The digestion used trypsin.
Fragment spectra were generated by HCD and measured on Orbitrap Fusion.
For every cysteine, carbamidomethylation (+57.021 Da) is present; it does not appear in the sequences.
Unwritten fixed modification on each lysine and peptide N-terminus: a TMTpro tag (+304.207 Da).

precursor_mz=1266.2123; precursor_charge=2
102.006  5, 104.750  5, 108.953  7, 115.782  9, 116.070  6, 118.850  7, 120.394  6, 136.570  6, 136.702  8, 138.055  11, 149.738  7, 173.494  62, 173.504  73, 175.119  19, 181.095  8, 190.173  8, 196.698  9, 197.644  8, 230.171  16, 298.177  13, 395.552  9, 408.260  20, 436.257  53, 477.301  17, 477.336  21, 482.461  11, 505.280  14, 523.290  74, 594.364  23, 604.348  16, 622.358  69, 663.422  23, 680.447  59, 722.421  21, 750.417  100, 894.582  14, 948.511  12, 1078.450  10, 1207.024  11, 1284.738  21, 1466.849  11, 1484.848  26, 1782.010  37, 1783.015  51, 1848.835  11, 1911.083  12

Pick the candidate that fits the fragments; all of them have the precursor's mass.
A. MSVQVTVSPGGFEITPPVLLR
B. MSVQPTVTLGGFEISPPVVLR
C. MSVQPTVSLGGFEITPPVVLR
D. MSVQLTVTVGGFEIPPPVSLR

Answer C: MSVQPTVSLGGFEITPPVVLR. The number of matched b and y ions is 6 for A, 9 for B, 11 for C and 6 for D.

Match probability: 99%
Assigned peaks: 175.119: y(1), 298.177: internal-PTV, 408.260: a(1), 436.257: b(1), 505.280: b(2)-H2O, 523.290: b(2), 594.364: a(3), 604.348: b(3)-H2O, 622.358: b(3), 663.422: y(6)-NH3, 680.447: y(6), 722.421: a(4), 750.417: b(4), 894.582: y(8), 948.511: b(6), 1284.738: y(12), 1466.849: y(14)-H2O, 1484.848: y(14), 1782.010: y(17), 1783.015: y(17) 13C